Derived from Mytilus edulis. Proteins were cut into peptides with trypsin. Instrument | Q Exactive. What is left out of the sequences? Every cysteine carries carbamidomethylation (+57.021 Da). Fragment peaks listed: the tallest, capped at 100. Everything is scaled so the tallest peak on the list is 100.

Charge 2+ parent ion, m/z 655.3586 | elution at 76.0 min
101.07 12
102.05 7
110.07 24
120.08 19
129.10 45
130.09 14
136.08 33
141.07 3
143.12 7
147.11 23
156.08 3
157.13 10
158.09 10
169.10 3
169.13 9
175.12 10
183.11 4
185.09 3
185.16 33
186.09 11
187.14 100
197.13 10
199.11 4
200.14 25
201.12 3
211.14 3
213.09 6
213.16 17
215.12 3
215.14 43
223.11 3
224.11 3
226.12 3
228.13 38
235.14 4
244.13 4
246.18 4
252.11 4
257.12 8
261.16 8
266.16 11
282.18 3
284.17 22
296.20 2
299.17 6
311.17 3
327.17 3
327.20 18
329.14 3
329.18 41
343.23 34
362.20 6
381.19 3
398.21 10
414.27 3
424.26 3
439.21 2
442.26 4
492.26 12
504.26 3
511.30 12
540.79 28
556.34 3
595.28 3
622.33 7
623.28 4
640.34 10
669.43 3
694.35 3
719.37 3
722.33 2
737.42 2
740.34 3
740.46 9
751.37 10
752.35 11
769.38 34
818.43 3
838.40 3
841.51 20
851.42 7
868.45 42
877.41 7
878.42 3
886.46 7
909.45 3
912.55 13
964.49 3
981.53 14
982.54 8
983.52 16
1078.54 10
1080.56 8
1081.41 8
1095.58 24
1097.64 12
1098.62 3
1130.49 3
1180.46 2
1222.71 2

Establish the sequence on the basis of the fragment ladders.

The precursor m/z of 655.3586 at charge 2+ translates to a neutral mass of 1308.703 Da.

Start at 19.018 (water plus a proton) and follow the y series from the C-terminus:
y1 147.11: +128.09 = K
y2 284.17: +137.06 = H
y3 398.21: +114.04 = N
y4 511.30: +113.09 = L/I
y5 640.34: +129.04 = E
y6 769.38: +129.04 = E
y7 868.45: +99.07 = V
y8 981.53: +113.08 = L/I
y9 1095.58: +114.05 = N
How far from the last y ion to MH+? 214.13 = a gap that may be L/I + T (this step gives no order)

We read the b series from the N-terminus, starting from a proton (1.007):
b2 215.14: +214.13 = a gap that may be L/I + T (this step gives no order)
b3 329.18: +114.04 = N

Combined: <214.13>NLVEELNHK. These steps give only the mass of each gap. Any L could be I.

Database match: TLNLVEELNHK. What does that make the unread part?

214.13 Da is TL, whose residues add up to 214.132.
Total: 1308.704 Da calculated, 1308.703 Da from the precursor.

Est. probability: 0.99
Peak labels: 187.14 -> a2; 129.10 -> y1-H2O; 215.14 -> b2; 868.45 -> y7; 329.18 -> b3; 228.13 -> internal LN; 769.38 -> y6; 185.16 -> internal LV-CO; 200.14 -> internal LN-CO; 110.07 -> imm(H); 1095.58 -> y9; 147.11 -> y1; 284.17 -> y2; 327.20 -> internal NLV; 213.16 -> internal LV; 981.53 -> y8; 130.09 -> y1-NH3; 511.30 -> y4; 752.35 -> y6-NH3; 266.16 -> y2-H2O; 751.37 -> y6-H2O; 1078.54 -> y9-NH3; 197.13 -> b2-H2O; 398.21 -> y3; 640.34 -> y5; 851.42 -> y7-NH3; 622.33 -> y5-H2O; 102.05 -> imm(E); 252.11 -> internal NH; 424.26 -> b4-H2O; 224.11 -> internal NH-CO; 311.17 -> b3-H2O; 381.19 -> y3-NH3